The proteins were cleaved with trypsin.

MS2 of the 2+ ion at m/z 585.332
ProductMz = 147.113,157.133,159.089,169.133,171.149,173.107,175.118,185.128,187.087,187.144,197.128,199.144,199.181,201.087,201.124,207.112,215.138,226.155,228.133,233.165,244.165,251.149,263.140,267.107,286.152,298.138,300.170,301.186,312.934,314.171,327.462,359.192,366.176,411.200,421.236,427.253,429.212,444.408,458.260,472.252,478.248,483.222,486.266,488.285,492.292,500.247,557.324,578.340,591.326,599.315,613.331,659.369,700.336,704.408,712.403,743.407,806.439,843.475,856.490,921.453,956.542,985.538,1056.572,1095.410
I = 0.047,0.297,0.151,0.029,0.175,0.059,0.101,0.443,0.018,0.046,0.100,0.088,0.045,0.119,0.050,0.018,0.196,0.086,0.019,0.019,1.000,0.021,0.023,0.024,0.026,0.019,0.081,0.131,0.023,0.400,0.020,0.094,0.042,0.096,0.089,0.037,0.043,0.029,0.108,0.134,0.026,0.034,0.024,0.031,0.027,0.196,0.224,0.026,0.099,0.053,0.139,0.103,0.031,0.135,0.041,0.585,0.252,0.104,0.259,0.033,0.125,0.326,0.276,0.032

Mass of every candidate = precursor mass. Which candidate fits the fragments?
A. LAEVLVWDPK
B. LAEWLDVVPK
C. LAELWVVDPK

The answer is C, LAELWVVDPK. Ion matches (b and y): 8 for A, 10 for B and 14 for C.

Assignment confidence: high
Assigned peaks: 244.165: y2; 743.407: y6; 185.128: b2; 314.171: b3; 985.538: y8; 157.133: a2; 1056.572: y9; 856.490: y7; 557.324: y5; 500.247: internal AELW; 171.149: internal VV-CO; 159.089: W immonium; 613.331: b5; 201.087: internal AE; 458.260: y4; 411.200: internal ELW-H2O; 359.192: y3; 199.144: internal VV; 226.155: y2-H2O; 300.170: internal LW; 147.113: y1; 429.212: internal ELW; 712.403: b6; 427.253: b4; 286.152: internal WV